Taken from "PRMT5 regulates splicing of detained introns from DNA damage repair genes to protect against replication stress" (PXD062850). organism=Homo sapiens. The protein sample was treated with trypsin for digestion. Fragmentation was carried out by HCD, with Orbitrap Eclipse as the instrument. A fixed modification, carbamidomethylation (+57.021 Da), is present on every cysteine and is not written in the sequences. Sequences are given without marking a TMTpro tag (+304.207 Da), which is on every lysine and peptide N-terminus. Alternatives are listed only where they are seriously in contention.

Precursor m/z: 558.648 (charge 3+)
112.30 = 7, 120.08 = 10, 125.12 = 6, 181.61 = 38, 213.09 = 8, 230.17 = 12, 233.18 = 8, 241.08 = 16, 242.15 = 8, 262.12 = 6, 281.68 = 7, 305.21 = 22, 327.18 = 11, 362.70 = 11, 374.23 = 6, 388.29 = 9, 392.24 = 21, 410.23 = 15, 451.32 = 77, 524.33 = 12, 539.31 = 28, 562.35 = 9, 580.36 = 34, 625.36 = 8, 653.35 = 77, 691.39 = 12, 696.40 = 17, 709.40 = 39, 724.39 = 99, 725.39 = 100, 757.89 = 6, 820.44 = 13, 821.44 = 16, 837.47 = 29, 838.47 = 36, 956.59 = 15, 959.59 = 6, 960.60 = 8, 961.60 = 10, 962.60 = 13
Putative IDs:
- SFNALQEEK [confident]
PTMs: only the fixed ones; Chemical formula: C62[13C]14H122N14[15N]4O23; Calculated monoisotopic mass: 1672.9281 Da; Explained intensity: 60%; Backbone bonds with an ion: 8 of 8; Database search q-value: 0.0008; Protein match: Golgin subfamily B member 1 (GOLGB1, Q14789); Organism: Homo sapiens; Order taken from the database: none
Annotated peaks: 724.39 -> b4, 451.32 -> y1, 653.35 -> b3, 709.40 -> y3, 580.36 -> y2, 837.47 -> b5, 539.31 -> b2, 305.21 -> intact tag, 392.24 -> b1, 696.40 -> a4, 410.23 -> y4-H2O++, 820.44 -> y4-NH3, 691.39 -> y3-H2O, 120.08 -> imm(F), 562.35 -> y2-H2O, 242.15 -> internal-LQ, 625.36 -> a3, 281.68 -> y2-H2O++, 262.12 -> internal-FN